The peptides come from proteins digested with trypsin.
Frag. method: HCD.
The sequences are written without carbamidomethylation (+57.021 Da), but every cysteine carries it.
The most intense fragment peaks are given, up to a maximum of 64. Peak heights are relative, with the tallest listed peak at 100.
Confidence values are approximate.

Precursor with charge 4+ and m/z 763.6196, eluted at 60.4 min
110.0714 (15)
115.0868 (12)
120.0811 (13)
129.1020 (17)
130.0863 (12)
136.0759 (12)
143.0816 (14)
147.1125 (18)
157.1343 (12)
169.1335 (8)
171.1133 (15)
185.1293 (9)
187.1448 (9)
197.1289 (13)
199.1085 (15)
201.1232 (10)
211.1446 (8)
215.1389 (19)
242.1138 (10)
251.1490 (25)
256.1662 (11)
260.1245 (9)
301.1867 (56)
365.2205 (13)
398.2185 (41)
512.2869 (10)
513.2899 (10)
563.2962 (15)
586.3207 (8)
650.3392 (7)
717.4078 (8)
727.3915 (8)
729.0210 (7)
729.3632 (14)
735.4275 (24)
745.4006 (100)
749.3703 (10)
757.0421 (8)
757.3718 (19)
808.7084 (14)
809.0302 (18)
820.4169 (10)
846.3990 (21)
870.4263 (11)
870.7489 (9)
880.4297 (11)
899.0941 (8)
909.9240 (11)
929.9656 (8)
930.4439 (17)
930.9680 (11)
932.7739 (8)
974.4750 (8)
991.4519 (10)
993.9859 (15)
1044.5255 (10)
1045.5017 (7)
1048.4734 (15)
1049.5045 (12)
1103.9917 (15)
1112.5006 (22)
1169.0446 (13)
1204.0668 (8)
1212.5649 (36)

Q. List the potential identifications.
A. AALTSALSIQNYHLECTETQAWMREK
Estimated probability: 99%

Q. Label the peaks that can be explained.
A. y1 at 147.11; y4 at 563.30; y5 at 749.37; y6 at 820.42; y14++ at 909.92; y15++ at 991.45; y16++ at 1048.47; y17++ at 1112.50; y18++ at 1169.04; y19++ at 1212.56; y19+++ at 808.71; y20+++ at 846.40; y22+++ at 899.09; y23+++ at 932.77; b2 at 143.08; b3 at 256.17; y1-H2O at 129.10; y1-NH3 at 130.09; y17-NH3++ at 1103.99; a2 at 115.09; TSA-H2O internal at 242.11; TSA internal at 260.12; H immonium at 110.07; Y immonium at 136.08

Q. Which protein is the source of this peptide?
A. Spectrin beta chain, non-erythrocytic 2 (SPTBN2, O15020, Homo sapiens), residues 952 to 977; the same sequence is also encoded elsewhere (other genes: 1).

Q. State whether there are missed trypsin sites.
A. No cut occurred after R24, so the count is 1.

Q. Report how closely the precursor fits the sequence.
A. Taking 763.6220 as the calculated m/z, the error equals -3.2 ppm.